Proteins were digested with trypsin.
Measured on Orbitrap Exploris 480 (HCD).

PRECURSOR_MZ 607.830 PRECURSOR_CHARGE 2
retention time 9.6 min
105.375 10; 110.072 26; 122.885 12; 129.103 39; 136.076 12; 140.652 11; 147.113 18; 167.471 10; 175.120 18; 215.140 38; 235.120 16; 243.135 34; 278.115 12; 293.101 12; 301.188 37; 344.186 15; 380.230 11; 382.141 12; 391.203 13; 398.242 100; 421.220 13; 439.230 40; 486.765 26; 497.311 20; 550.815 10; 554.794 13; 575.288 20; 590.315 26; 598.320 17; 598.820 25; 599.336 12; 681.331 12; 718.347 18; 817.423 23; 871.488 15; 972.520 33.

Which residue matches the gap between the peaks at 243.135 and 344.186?
Gap of 101.051 observed, consistent with residue mass 101.048 for threonine (T).

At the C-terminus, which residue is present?
It is lysine (K).

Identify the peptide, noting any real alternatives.
LETMKDVPPGK
P(correct): 99%

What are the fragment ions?
147.113,y_1
301.188,y_3
398.242,y_4
497.311,y_5
972.520,y_9
486.765,y_9++
243.135,b_2
344.186,b_3
718.347,b_6
817.423,b_7
129.103,y_1-H2O
380.230,y_4-H2O
215.140,a_2
598.820,p-H2O++